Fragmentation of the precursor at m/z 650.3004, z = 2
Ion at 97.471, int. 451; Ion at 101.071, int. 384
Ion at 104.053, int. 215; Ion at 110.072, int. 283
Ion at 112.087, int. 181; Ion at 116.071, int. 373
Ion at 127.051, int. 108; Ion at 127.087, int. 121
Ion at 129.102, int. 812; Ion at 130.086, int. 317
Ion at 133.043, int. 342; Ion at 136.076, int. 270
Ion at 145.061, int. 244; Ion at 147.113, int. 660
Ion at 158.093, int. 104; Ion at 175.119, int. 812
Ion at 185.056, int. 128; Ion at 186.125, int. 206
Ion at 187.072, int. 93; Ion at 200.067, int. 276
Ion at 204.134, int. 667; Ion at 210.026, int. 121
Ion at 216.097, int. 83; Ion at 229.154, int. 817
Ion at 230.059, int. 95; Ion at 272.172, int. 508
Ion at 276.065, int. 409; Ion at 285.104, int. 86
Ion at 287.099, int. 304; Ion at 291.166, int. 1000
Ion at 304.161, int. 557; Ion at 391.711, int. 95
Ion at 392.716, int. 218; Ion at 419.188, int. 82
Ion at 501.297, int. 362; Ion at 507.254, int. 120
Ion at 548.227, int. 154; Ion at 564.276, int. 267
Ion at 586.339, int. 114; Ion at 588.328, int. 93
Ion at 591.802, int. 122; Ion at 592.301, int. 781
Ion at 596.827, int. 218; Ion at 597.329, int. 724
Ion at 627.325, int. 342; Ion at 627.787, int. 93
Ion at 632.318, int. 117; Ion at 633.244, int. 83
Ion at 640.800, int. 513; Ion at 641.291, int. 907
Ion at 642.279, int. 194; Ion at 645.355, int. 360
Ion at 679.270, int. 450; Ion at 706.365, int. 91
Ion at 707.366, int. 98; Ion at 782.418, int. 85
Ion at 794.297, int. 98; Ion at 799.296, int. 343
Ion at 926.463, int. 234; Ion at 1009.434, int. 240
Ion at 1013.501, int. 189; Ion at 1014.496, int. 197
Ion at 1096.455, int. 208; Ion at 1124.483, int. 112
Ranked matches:
#1 [Carbamidomethyl]-DNSGSHGSPISGK (confidence 0.65)
#2 D[Carbamidomethyl]NSGSHGSPISGK (confidence 0.25)
These differ only in where the modification sits.
Protein: Phytanoyl-CoA hydroxylase-interacting protein-like (Phyhipl, Q8BGT8)
Assignments, assuming the first:
Ion at 97.471, int. 451 "unassigned"; Ion at 101.071, int. 384 "unassigned"
Ion at 104.053, int. 215 "unassigned"; Ion at 110.072, int. 283 "immonium H"
Ion at 112.087, int. 181 "unassigned"; Ion at 116.071, int. 373 "unassigned"
Ion at 127.051, int. 108 "unassigned"; Ion at 127.087, int. 121 "unassigned"
Ion at 129.102, int. 812 "y1-H2O"; Ion at 130.086, int. 317 "y1-NH3"
Ion at 133.043, int. 342 "unassigned"; Ion at 136.076, int. 270 "unassigned"
Ion at 145.061, int. 244 "a1"; Ion at 147.113, int. 660 "y1"
Ion at 158.093, int. 104 "unassigned"; Ion at 175.119, int. 812 "unassigned"
Ion at 185.056, int. 128 "unassigned"; Ion at 186.125, int. 206 "y2-H2O"
Ion at 187.072, int. 93 "unassigned"; Ion at 200.067, int. 276 "unassigned"
Ion at 204.134, int. 667 "y2"; Ion at 210.026, int. 121 "unassigned"
Ion at 216.097, int. 83 "unassigned"; Ion at 229.154, int. 817 "unassigned"
Ion at 230.059, int. 95 "unassigned"; Ion at 272.172, int. 508 "unassigned"
Ion at 276.065, int. 409 "unassigned"; Ion at 285.104, int. 86 "unassigned"
Ion at 287.099, int. 304 "b2"; Ion at 291.166, int. 1000 "y3"
Ion at 304.161, int. 557 "unassigned"; Ion at 391.711, int. 95 "y8(2+)"
Ion at 392.716, int. 218 "unassigned"; Ion at 419.188, int. 82 "unassigned"
Ion at 501.297, int. 362 "y5"; Ion at 507.254, int. 120 "y11(2+)"
Ion at 548.227, int. 154 "unassigned"; Ion at 564.276, int. 267 "y12(2+)"
Ion at 586.339, int. 114 "unassigned"; Ion at 588.328, int. 93 "y6"
Ion at 591.802, int. 122 "unassigned"; Ion at 592.301, int. 781 "unassigned"
Ion at 596.827, int. 218 "unassigned"; Ion at 597.329, int. 724 "unassigned"
Ion at 627.325, int. 342 "unassigned"; Ion at 627.787, int. 93 "unassigned"
Ion at 632.318, int. 117 "unassigned"; Ion at 633.244, int. 83 "unassigned"
Ion at 640.800, int. 513 "unassigned"; Ion at 641.291, int. 907 "parent-H2O(2+)"
Ion at 642.279, int. 194 "unassigned"; Ion at 645.355, int. 360 "y7"
Ion at 679.270, int. 450 "unassigned"; Ion at 706.365, int. 91 "unassigned"
Ion at 707.366, int. 98 "unassigned"; Ion at 782.418, int. 85 "y8"
Ion at 794.297, int. 98 "unassigned"; Ion at 799.296, int. 343 "b8"
Ion at 926.463, int. 234 "y10"; Ion at 1009.434, int. 240 "b10"
Ion at 1013.501, int. 189 "y11"; Ion at 1014.496, int. 197 "y11 M+1"
Ion at 1096.455, int. 208 "b11"; Ion at 1124.483, int. 112 "unassigned"

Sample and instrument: Sample: Mus musculus. Experimental condition: genotype: wild type. Digestion of the proteins employed trypsin. Which instrument and fragmentation? Q Exactive Plus and HCD.